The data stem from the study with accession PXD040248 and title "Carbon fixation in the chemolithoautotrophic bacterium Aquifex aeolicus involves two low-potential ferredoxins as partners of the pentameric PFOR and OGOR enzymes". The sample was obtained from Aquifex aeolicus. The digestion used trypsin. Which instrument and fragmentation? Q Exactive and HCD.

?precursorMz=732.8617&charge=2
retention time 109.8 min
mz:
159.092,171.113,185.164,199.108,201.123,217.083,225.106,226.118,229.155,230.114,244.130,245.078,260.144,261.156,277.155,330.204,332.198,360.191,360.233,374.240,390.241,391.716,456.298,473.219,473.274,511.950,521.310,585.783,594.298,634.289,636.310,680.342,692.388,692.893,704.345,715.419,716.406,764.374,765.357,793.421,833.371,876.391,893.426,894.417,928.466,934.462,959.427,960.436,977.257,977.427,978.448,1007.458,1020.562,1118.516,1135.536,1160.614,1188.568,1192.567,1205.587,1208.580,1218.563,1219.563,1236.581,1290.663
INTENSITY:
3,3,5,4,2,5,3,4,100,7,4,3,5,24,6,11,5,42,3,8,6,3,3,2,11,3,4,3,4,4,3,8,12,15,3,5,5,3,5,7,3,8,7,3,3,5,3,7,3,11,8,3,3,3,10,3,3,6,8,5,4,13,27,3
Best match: KMPPYFEGGQTPL [almost certain]
Mods: none; Chemical formula: C68H101N15O19S; Calculated mass: 1463.7119 Da; Error: -2.1 ppm; Protein match: Large ribosomal subunit protein uL15 (rplO, O67561); Position in protein: 47-59; Protein's organism: Aquifex aeolicus; Specificity: one end was not made by the enzyme; Order taken from the database: K1-M2, P3-F6, P12-L13
Peak assignments: 229.155 y2 +PL, 330.204 y3 +T, 1205.587 y11, 260.144 b2 +KM, 764.374 b6, 893.426 b7 +E, 1007.458 b9 +GG, 1135.536 b10 +Q, 1236.581 b11 +T, 1188.568 y11-NH3, 876.391 b7-NH3, 1118.516 b10-NH3, 1218.563 b11-H2O, 1219.563 b11-NH3, 1208.580 a11, 171.113 TP-CO internal, 199.108 TP internal, 230.114 QT internal, 634.289 PPYFE internal